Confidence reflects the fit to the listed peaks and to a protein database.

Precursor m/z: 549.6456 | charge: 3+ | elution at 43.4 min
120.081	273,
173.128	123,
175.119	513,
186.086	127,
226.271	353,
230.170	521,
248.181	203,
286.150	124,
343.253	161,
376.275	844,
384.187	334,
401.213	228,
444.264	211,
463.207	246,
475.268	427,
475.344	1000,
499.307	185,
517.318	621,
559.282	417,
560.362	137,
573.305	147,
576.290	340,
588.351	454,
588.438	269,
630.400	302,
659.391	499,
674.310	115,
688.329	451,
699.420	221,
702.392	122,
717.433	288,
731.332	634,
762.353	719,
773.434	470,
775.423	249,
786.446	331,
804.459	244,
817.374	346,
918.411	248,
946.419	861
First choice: (tmt)-VDEDEEIIVK(tmt) (0.99)
Modified residues: a TMT 6/10/11-plex tag on the N-terminus and a TMT 6/10/11-plex tag on K10
Molecular formula: C67[13C]8H125N13[15N]2O25
Calculated monoisotopic mass: 1645.9180 Da
Precursor error: -1.8 ppm
Bond coverage: 7 of 9
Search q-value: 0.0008
Species: Homo sapiens
Ions assigned:
120.081	273 ?,
173.128	123 ?,
175.119	513 ?,
186.086	127 ?,
226.271	353 ?,
230.170	521 intact tag,
248.181	203 ?,
286.150	124 ?,
343.253	161 ?,
376.275	844 y(1),
384.187	334 ?,
401.213	228 ?,
444.264	211 b(2),
463.207	246 ?,
475.268	427 ?,
475.344	1000 y(2),
499.307	185 ?,
517.318	621 ?,
559.282	417 ?,
560.362	137 ?,
573.305	147 b(3),
576.290	340 ?,
588.351	454 ?,
588.438	269 ?,
630.400	302 ?,
659.391	499 ?,
674.310	115 ?,
688.329	451 b(4),
699.420	221 ?,
702.392	122 ?,
717.433	288 ?,
731.332	634 ?,
762.353	719 ?,
773.434	470 ?,
775.423	249 ?,
786.446	331 ?,
804.459	244 ?,
817.374	346 b(5),
918.411	248 ?,
946.419	861 b(6)

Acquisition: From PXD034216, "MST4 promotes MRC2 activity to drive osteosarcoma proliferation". In terms of species, the sample is from Homo sapiens. Sample conditions: strain: SaOS-2; material: osteosarcoma cells; tmt mix: MST4 overexpression and empty vector control, three replicates each. Enzymatic digestion was performed using trypsin. Measured on Orbitrap Fusion (HCD).